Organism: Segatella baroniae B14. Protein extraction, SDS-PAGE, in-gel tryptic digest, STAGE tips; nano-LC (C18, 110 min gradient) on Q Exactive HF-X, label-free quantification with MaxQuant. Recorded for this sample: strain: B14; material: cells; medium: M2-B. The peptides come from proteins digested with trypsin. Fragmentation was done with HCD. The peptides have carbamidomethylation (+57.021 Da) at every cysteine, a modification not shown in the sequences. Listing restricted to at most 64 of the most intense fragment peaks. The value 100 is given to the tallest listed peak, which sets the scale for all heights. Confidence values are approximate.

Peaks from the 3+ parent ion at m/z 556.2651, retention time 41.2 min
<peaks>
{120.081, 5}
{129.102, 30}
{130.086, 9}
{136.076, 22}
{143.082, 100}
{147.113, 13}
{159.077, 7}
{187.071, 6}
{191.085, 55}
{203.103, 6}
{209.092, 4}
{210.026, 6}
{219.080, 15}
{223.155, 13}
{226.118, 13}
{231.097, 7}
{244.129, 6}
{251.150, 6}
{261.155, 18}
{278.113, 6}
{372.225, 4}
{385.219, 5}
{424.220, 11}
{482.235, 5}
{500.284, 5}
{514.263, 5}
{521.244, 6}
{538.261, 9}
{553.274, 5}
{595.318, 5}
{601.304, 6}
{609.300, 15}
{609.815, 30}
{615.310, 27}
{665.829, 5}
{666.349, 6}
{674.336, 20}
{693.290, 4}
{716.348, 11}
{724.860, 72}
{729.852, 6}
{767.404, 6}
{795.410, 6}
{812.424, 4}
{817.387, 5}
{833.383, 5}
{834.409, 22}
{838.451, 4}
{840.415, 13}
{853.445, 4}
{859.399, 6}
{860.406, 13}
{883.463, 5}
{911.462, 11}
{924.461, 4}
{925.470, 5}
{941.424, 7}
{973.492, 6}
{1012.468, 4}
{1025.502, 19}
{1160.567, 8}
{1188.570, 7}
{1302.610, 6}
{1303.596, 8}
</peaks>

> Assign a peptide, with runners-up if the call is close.
#1 SMTELRDPQANYNK, very strong

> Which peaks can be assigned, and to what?
129.102: y1-H2O, 130.086: y1-NH3, 136.076: immonium Y, 147.113: y1, 191.085: a2, 203.103: internal TE-CO, 219.080: b2, 226.118: internal PQ, 231.097: internal TE, 244.129: y2-NH3, 261.155: y2, 278.113: internal NY, 385.219: internal LRD, 424.220: y3, 500.284: internal TELR, 514.263: internal ELRD, 538.261: y4, 553.274: y9²⁺, 601.304: y10-NH3²⁺, 609.300: y5, 609.815: y10²⁺, 665.829: y11-NH3²⁺, 674.336: y11²⁺, 716.348: y12-NH3²⁺, 724.860: y12²⁺, 817.387: y7-NH3, 833.383: b7, 834.409: y7
Further peaks fit a co-eluting peptide: DASATAIYGSR (2+), giving 187.071: b2, 482.235: y4, 595.318: y5, 767.404: y7, 925.470: y9